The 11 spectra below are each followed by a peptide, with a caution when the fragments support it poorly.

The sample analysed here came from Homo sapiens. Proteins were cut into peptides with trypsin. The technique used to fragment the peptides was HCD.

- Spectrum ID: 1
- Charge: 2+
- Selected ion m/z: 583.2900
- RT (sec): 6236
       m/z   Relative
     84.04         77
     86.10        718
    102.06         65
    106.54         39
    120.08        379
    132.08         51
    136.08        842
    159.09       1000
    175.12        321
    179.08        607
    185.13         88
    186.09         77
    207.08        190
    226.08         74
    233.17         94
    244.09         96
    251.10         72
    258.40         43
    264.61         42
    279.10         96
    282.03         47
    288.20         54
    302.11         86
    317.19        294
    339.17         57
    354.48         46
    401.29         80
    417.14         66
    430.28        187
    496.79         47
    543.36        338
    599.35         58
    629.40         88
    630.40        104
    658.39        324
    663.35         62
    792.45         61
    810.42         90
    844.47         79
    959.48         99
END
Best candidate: [Carbamyl]-YDWDLLAAR
Reliability: 90%
Could also be: none found
Monoisotopic mass: 1164.5564 Da; Explained intensity: 72%
Assigned peaks:
mz,ion
86.10,L/I immonium
136.08,Y immonium
159.09,W immonium
175.12,y1
179.08,a1
185.13,internal-LA
207.08,b1
302.11,internal-DW
317.19,y3
417.14,internal-DWD
430.28,y4
543.36,y5
658.39,y6
844.47,y7
959.48,y8

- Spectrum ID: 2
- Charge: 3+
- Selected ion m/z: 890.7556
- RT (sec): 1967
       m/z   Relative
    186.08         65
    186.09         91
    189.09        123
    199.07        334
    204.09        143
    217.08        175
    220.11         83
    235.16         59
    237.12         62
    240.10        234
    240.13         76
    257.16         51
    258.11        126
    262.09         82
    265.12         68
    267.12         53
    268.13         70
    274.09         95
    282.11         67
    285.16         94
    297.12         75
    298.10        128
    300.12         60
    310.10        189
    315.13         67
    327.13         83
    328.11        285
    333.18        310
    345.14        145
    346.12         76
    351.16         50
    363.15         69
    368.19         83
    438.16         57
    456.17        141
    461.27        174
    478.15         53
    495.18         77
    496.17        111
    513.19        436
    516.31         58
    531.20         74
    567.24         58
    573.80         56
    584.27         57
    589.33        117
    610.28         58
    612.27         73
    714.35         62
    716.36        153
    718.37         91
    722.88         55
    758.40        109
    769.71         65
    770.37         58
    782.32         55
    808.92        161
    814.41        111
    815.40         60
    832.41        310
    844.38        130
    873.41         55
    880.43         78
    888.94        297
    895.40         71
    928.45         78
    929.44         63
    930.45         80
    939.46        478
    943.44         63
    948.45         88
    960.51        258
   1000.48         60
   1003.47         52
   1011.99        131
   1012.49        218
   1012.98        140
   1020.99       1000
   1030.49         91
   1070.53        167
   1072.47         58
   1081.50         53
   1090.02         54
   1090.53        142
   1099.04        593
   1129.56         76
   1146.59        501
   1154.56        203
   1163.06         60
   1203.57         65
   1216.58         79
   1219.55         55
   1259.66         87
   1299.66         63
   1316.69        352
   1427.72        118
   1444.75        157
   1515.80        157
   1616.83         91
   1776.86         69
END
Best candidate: ESEQGVYTC[Carbamidomethyl]TAQGIWKNEQKGEK
Reliability: 99%
Could also be: none found
Monoisotopic mass: 2669.2391 Da; Explained intensity: 73%
Assigned peaks:
mz,ion
189.09,a2
199.07,b2-H2O
217.08,b2
237.12,internal-YT-CO
240.10,internal-EQ-H2O
257.16,internal-QK
258.11,internal-EQ
262.09,internal-TC[Carbamidomethyl]
265.12,internal-YT
285.16,internal-QGV
297.12,internal-EQG-H2O
315.13,internal-EQG
327.13,internal-SEQ-H2O
328.11,b3-H2O
333.18,y3
345.14,internal-SEQ
346.12,b3
456.17,b4-H2O
461.27,y4
513.19,b5-H2O
531.20,b5
573.80,y9++
589.33,y5
612.27,b6-H2O
718.37,y6
722.88,y12++
758.40,y13++
808.92,y14++
814.41,y7-H2O
815.40,y7-NH3
832.41,y7
880.43,y15-NH3++
888.94,y15++
930.45,y16-H2O++
939.46,y16++
960.51,y8
1011.99,y17-H2O++
1012.49,y17-H2O++ isotope
1020.99,y17++
1070.53,y18++
1090.53,y19-NH3++
1099.04,y19++
1129.56,y9-NH3
1146.59,y9
1154.56,y20-NH3++
1163.06,y20++
1259.66,y10
1299.66,y11-NH3
1316.69,y11
1427.72,y12-NH3
1444.75,y12
1515.80,y13
1616.83,y14
1776.86,y15

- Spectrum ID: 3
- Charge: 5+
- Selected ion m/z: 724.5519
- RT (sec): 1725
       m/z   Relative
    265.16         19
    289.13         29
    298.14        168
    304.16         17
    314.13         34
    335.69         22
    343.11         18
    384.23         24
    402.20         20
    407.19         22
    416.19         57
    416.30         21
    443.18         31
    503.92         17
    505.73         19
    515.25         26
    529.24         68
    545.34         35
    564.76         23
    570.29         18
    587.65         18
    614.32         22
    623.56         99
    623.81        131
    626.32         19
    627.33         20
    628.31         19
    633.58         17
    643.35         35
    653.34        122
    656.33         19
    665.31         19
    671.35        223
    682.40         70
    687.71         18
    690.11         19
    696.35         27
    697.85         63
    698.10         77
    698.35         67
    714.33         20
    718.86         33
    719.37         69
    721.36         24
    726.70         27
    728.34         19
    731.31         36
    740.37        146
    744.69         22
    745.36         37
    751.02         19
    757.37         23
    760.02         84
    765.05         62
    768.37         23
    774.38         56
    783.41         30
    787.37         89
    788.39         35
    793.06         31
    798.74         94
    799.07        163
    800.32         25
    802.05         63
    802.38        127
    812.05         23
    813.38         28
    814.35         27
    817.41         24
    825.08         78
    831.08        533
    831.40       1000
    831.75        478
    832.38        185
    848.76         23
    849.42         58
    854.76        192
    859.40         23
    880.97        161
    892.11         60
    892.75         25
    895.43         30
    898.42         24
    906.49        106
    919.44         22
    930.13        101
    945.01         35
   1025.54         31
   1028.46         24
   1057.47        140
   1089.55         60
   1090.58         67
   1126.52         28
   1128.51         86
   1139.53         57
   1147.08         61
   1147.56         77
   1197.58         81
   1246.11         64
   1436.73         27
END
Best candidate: NLREGTC[Carbamidomethyl]PEAPTDEC[Carbamidomethyl]KPVKWC[Carbamidomethyl]ALSHHERLK
Reliability: 99%
Could also be: none found
Monoisotopic mass: 3617.7290 Da; Explained intensity: 43%
Assigned peaks:
mz,ion
298.14,internal-PEA
314.13,internal-PTD
384.23,b3
407.19,b7-H2O++
416.19,b7++
416.30,y3
443.18,internal-PTDE
529.24,b9++
545.34,y4
564.76,b10++
570.29,b5
587.65,y14+++
643.35,a6
653.34,b6-H2O
671.35,b6
682.40,y5
718.86,y11++
726.70,y17+++
728.34,b19+++
731.31,internal-PTDEC[Carbamidomethyl]K
765.05,y18+++
798.74,y19+++
799.07,y19+++ isotope
813.38,b7-H2O
814.35,b7-NH3
831.08,y20+++
854.76,y21+++
880.97,y14++
906.49,y7
930.13,y23+++
945.01,y15++
1057.47,b9
1089.55,y17++
1128.51,b10
1147.08,y18++
1197.58,y19++
1246.11,y20++
1436.73,y11

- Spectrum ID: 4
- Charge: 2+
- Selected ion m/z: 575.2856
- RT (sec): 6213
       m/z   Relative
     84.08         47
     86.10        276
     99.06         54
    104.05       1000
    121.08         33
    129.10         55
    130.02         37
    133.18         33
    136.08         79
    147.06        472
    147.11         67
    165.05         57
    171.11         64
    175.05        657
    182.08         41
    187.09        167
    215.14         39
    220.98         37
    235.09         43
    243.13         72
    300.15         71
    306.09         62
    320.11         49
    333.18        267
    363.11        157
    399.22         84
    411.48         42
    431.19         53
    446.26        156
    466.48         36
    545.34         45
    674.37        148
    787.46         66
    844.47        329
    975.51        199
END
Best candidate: [Carbamyl]-MMGLEVLGEK
Reliability: 99%
Could also be: none found
Monoisotopic mass: 1148.5570 Da; Explained intensity: 85%
Assigned peaks:
mz,ion
84.08,K-NH3 immonium
86.10,L/I immonium
104.05,M immonium
129.10,y1-H2O
147.06,a1
147.11,y1
171.11,internal-GL
175.05,b1
215.14,internal-LE-CO
243.13,internal-LE
300.15,internal-GLE
306.09,b2
333.18,y3
363.11,b3
399.22,internal-GLEV
431.19,internal-MGLE
446.26,y4
674.37,y6
787.46,y7
844.47,y8
975.51,y9

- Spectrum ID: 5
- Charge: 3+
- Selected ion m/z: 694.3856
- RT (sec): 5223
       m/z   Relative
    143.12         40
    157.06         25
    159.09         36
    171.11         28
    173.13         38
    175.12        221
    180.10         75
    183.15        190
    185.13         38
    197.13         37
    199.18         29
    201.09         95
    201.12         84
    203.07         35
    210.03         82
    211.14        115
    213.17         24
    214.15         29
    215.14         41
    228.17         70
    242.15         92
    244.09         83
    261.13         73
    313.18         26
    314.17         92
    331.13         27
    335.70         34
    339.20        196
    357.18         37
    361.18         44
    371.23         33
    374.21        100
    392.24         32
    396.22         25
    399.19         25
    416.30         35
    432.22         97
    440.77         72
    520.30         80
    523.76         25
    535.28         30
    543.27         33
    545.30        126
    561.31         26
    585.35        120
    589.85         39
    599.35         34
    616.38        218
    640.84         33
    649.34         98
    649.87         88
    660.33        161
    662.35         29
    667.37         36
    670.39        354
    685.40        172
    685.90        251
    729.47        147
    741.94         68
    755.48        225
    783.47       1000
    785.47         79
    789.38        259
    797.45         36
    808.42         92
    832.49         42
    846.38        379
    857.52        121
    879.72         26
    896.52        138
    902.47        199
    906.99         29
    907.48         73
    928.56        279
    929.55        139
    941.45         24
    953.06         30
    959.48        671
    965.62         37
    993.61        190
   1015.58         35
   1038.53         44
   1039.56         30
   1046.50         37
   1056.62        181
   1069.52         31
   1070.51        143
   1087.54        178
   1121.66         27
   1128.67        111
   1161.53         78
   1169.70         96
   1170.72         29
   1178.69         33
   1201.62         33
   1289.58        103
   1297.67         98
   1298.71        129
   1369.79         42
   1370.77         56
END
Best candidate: RLETVALPLQGLEDLAADR picked at isotope +1
Reliability: 90%
Could also be: none found
Monoisotopic mass: 2079.1324 Da; Explained intensity: 50%
Assigned peaks:
mz,ion
143.12,internal-VA-CO
171.11,internal-VA
173.13,internal-TV-CO
175.12,y1
183.15,internal-LP-CO
185.13,internal-AL
201.12,internal-TV
211.14,internal-LP
214.15,internal-LQ-CO
242.15,internal-LQ
335.70,b6++
339.20,internal-PLQ
361.18,y3
392.24,b7++
396.22,internal-PLQG
432.22,y4
440.77,b8++
545.30,y5
561.31,y16+++
589.85,b11++
599.35,b5
649.34,y12++
660.33,y6
670.39,b6
755.48,a7
783.47,b7
789.38,y7
959.48,y9
965.62,a9
993.61,b9
1069.52,y10-H2O
1070.51,y10-NH3
1087.54,y10
1121.66,b10
1178.69,b11
1297.67,y12

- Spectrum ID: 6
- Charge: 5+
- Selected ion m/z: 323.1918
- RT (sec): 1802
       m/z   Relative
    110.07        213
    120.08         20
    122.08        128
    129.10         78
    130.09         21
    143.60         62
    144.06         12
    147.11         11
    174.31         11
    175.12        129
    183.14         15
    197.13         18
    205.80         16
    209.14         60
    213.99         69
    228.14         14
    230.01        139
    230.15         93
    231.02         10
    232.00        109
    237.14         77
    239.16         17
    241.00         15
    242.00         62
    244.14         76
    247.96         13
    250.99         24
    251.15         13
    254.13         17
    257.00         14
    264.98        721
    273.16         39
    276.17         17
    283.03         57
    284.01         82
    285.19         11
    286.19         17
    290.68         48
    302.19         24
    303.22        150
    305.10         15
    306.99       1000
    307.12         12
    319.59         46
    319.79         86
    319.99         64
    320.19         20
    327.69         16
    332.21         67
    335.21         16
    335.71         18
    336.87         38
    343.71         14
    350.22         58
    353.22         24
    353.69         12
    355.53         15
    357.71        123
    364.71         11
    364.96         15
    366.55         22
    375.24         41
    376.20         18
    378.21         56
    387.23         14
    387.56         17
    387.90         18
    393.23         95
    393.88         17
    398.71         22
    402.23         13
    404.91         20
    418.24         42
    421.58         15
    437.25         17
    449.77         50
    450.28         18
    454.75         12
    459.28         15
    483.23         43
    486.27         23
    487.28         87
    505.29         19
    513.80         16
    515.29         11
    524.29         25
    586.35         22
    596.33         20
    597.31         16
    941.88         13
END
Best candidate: HVLHVQLNRPN[Deamidated]KR
Reliability: 80%
Could also be: HVLHVQLN[Deamidated]RPNKR, probability 20%
Assigned peaks, taking the likeliest candidate:
mz,ion
110.07,H immonium
143.60,y2-NH3++
175.12,y1
209.14,a2
237.14,b2
244.14,b4++
286.19,y2-NH3
303.22,y2
319.59,precursor-H2O^5
319.79,precursor-NH3^5
319.99,precursor-NH3^5 isotope
320.19,precursor-NH3^5 2nd isotope
327.69,y5-NH3++
332.21,b3-H2O
350.22,b3
357.71,b6++
366.55,b9+++
393.23,y6++
418.24,y3
421.58,y10+++
437.25,b11+++
449.77,y7++
459.28,y11+++
483.23,internal-NRPN[Deamidated]
487.28,b4
505.29,y8-NH3++
513.80,y8++
586.35,b5

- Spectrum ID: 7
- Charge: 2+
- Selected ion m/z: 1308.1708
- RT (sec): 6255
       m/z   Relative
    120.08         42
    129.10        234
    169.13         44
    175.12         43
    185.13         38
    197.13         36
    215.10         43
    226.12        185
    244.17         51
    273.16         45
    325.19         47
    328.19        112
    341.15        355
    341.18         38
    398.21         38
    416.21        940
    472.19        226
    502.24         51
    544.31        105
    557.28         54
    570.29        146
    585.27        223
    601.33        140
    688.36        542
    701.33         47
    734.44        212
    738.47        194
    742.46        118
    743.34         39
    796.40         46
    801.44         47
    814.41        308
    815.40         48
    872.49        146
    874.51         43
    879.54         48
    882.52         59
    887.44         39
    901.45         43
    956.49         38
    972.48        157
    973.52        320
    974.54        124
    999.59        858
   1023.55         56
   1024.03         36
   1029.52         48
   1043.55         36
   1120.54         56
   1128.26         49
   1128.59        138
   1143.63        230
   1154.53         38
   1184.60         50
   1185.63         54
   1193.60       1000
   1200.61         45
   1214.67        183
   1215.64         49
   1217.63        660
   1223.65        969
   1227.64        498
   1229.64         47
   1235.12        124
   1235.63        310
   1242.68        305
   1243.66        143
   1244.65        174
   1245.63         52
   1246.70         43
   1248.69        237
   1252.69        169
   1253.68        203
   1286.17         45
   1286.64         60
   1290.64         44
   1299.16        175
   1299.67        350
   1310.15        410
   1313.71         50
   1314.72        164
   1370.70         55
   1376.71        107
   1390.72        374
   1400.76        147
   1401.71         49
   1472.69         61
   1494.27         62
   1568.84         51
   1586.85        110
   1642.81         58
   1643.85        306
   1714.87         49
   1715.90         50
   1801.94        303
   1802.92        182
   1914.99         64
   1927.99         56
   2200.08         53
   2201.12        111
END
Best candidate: TKPQDMISAGGESVAGITAISGKPGDK
Reliability: 99%
Could also be: none found
Monoisotopic mass: 2614.3272 Da; Explained intensity: 48%
Assigned peaks:
mz,ion
129.10,y1-H2O
273.16,internal-SGK
341.15,internal-PQD
398.21,y4-H2O
416.21,y4
472.19,internal-PQDM
544.31,y5
570.29,b5
585.27,internal-PQDMI
601.33,y6
688.36,y7
701.33,b6
796.40,b7-H2O
801.44,y8
814.41,b7
872.49,y9
901.45,b8
956.49,y10-NH3
972.48,b9
973.52,y10
1029.52,b10
1143.63,y12
1184.60,y25-H2O++
1193.60,y25++
1214.67,y13
1235.12,b26++
1235.63,b26++ isotope
1299.16,precursor-H2O++
1299.67,precursor-NH3++
1400.76,y15
1472.69,b15
1568.84,y17-H2O
1586.85,y17
1642.81,b17
1643.85,y18
1714.87,y19
1801.94,y20
1914.99,y21
1927.99,b20

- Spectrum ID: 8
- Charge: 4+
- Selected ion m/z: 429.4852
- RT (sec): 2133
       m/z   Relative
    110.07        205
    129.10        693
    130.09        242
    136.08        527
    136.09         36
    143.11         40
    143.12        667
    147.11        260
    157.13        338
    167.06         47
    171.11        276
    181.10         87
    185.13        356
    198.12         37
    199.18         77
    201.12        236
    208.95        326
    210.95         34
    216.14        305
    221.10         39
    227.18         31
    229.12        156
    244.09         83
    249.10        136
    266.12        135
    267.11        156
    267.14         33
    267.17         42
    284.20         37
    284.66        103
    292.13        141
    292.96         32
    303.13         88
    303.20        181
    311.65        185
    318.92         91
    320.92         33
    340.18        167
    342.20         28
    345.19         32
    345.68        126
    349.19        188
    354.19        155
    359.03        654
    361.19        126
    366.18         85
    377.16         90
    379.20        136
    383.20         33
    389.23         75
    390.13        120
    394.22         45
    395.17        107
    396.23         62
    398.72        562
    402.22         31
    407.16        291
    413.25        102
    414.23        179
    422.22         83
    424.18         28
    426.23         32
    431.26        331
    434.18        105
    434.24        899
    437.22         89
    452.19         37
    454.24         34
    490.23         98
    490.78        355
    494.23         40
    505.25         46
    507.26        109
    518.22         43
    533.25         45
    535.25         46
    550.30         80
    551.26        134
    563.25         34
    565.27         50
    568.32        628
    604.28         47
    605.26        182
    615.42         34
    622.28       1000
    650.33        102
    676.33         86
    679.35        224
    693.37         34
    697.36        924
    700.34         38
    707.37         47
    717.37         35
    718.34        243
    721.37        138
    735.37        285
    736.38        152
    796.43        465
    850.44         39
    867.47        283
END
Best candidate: SKYQDLLAVEHQGVK
Reliability: 99%
Could also be: none found
Monoisotopic mass: 1713.9050 Da; Explained intensity: 81%
Assigned peaks:
mz,ion
110.07,H immonium
129.10,y1-H2O
130.09,y1-NH3
136.08,Y immonium
143.12,internal-AV-CO
147.11,y1
157.13,internal-LA-CO
171.11,internal-AV
181.10,b3-H2O++
185.13,internal-LA
198.12,b2-H2O
199.18,internal-LL-CO
201.12,internal-DL-CO
216.14,b2
227.18,internal-LL
229.12,internal-DL
244.09,internal-QD
249.10,internal-EH-H2O
266.12,internal-HQ
267.11,internal-EH
284.20,internal-LAV
284.66,y5++
292.13,internal-YQ
303.13,b5-NH3++
303.20,y3
311.65,b5++
340.18,y6-H2O++
342.20,internal-DLL
349.19,y6++
361.19,b3-H2O
366.18,internal-VEH
377.16,internal-EHQ-H2O
379.20,b3
395.17,internal-EHQ
398.72,y7++
407.16,internal-YQD
413.25,y4-H2O
414.23,y4-NH3
422.22,internal-HQGV
431.26,y4
434.24,y8++
437.22,internal-AVEH
452.19,internal-EHQG
490.23,b4-NH3
490.78,y9++
507.26,b4
535.25,internal-KYQD
568.32,y5
604.28,b5-H2O
605.26,b5-NH3
622.28,b5
679.35,y6-H2O
697.36,y6
707.37,a6
718.34,b6-NH3
735.37,b6
796.43,y7
850.44,y8-NH3
867.47,y8

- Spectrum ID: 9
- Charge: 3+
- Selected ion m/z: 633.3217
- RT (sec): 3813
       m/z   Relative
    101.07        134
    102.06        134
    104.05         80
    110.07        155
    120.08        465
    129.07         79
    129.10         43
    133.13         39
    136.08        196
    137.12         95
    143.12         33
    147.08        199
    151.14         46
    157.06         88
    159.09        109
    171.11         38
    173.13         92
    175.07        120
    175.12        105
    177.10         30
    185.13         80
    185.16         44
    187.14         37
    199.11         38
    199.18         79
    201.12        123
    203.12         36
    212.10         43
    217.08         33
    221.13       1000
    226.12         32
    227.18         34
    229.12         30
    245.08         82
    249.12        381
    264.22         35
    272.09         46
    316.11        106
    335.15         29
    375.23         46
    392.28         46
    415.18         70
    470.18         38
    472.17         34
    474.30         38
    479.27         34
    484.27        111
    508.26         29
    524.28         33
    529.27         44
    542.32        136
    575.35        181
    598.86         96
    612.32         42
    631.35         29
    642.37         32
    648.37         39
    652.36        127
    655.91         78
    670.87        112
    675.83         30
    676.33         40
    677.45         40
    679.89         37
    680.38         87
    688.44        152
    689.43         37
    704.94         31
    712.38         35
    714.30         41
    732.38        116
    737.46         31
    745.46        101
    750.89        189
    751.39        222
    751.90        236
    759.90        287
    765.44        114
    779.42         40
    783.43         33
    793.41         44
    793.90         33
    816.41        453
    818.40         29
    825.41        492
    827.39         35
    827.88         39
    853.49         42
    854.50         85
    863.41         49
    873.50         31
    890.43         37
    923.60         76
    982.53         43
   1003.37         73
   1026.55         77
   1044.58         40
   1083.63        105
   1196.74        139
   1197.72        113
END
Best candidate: TFM[Oxidation]C[Carbamidomethyl]TGRPGWLTVSLR
Reliability: 85%
Could also be: none found
Monoisotopic mass: 1896.9339 Da; Explained intensity: 38%
Assigned peaks:
mz,ion
104.05,M immonium
120.08,F immonium
159.09,W immonium
175.12,y1
221.13,a2
249.12,b2
375.23,y3
474.30,y4
575.35,y5
688.44,y6
751.90,y13++
816.41,y14-H2O++
825.41,y14++
890.43,y15-NH3++

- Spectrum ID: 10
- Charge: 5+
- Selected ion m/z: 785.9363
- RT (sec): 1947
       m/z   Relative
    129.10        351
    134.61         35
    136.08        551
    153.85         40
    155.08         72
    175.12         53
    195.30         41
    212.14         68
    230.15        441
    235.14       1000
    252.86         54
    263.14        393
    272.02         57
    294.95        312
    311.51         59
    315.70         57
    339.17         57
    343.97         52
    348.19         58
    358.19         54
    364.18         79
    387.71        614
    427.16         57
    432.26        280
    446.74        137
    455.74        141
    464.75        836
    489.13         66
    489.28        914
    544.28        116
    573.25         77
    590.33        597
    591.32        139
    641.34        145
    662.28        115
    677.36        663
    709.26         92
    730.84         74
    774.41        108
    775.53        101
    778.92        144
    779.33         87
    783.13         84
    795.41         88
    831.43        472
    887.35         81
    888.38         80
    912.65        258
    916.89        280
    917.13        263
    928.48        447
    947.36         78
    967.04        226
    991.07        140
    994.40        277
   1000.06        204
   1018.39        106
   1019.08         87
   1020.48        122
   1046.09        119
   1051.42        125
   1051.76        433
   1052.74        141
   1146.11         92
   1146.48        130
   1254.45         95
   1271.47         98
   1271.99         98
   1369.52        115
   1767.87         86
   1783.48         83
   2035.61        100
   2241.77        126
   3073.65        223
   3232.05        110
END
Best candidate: YVTKPNSDDEDDGDEKEDDEEDKDDVPGPSTGGSLR
Reliability: 90%
Could also be: none found
Monoisotopic mass: 3924.6417 Da; Explained intensity: 61%
Assigned peaks:
mz,ion
136.08,Y immonium
155.08,internal-PG
175.12,y1
212.14,internal-TK-H2O
230.15,internal-TK
235.14,a2
263.14,b2
339.17,internal-PGPS
364.18,b3
387.71,y8++
432.26,y4
455.74,y10-H2O++
464.75,y10++
489.28,y5
590.33,y6
677.36,y7
774.41,y8
831.43,y9
928.48,y10
967.04,b25+++
1000.06,b26+++
1018.39,b18-NH3++
1046.09,y29+++
1051.42,b28+++
1051.76,b28+++ isotope

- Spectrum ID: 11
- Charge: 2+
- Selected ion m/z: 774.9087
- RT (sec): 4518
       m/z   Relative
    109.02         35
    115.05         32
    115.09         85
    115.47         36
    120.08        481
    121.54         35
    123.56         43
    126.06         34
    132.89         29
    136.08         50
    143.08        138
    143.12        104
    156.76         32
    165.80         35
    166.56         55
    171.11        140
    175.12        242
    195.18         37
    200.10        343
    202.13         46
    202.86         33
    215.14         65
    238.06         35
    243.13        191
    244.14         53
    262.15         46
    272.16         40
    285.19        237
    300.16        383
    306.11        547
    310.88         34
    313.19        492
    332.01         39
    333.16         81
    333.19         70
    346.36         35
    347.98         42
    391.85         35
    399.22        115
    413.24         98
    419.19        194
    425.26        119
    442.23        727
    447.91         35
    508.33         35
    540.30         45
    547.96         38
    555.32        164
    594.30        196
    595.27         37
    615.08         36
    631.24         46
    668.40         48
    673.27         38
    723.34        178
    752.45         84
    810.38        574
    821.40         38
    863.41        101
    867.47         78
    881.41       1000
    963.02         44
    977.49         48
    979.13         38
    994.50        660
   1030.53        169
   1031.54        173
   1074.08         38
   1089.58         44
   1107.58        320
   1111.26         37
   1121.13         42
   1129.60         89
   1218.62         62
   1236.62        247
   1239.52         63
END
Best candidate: [Carbamyl]-VGLELIASENFASR
Reliability: 99%
Could also be: none found
Monoisotopic mass: 1547.7944 Da; Explained intensity: 72%
Assigned peaks:
mz,ion
115.09,a1
120.08,F immonium
143.08,b1
143.12,internal-GL-CO
171.11,internal-GL
175.12,y1
200.10,b2
215.14,internal-LE-CO
243.13,internal-LE
244.14,y2-H2O
262.15,y2
272.16,internal-IAS
285.19,a3
300.16,internal-GLE
313.19,b3
333.16,internal-NFA
333.19,y3
413.24,internal-GLEL
442.23,b4
555.32,b5
594.30,y5
668.40,b6
723.34,y6
810.38,y7
863.41,y8-H2O
881.41,y8
994.50,y9
1089.58,y10-H2O
1107.58,y10
1218.62,y11-H2O
1236.62,y11